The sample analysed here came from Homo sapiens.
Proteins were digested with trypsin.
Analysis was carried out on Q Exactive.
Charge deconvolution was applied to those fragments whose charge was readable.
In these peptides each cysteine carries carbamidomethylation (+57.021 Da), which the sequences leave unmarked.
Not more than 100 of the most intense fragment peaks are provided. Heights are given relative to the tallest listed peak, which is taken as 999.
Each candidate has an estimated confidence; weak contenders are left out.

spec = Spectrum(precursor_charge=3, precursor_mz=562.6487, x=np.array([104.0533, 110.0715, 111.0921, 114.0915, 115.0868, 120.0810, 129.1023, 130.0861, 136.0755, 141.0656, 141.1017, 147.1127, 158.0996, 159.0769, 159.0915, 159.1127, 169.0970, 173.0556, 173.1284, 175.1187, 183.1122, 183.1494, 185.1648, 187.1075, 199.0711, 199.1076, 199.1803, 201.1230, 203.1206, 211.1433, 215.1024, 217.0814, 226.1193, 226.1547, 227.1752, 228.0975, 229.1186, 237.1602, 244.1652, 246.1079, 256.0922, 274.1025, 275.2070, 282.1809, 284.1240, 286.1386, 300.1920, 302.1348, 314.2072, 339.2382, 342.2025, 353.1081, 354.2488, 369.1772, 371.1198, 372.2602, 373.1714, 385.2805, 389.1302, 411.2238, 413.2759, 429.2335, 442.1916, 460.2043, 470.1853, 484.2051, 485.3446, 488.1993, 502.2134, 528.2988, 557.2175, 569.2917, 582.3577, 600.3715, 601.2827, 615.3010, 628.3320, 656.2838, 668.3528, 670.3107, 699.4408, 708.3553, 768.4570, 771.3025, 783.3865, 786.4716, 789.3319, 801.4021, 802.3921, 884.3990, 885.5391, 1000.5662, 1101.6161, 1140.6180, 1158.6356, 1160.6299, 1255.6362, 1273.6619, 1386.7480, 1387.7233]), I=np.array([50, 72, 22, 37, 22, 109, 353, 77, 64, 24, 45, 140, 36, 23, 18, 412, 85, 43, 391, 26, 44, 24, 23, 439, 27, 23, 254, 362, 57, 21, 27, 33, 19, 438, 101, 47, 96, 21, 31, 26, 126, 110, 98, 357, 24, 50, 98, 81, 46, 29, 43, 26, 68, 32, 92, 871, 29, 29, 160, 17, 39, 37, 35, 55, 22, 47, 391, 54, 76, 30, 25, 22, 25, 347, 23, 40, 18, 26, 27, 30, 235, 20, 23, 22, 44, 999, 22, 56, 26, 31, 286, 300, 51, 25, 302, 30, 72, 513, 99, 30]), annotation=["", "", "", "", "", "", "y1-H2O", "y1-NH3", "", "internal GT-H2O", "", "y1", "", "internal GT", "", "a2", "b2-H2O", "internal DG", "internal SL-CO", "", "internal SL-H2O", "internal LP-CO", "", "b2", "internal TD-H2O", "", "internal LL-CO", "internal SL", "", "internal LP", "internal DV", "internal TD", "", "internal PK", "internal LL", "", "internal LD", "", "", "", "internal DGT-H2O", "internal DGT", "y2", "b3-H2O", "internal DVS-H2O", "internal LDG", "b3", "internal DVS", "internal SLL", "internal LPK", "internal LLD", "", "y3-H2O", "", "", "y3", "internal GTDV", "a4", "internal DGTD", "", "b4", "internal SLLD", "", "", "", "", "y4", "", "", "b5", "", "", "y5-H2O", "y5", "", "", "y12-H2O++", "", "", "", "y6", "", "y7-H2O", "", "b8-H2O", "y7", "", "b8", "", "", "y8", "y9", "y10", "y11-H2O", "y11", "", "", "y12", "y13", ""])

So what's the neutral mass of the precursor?
1684.924 Da, obtained as 3 × (m/z − 1.00728).

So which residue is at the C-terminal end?
Lysine [K].

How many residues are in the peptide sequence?
Residue count: 16.

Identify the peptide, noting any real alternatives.
VSLLDGTDVSVDLPKK
Est. probability: 0.99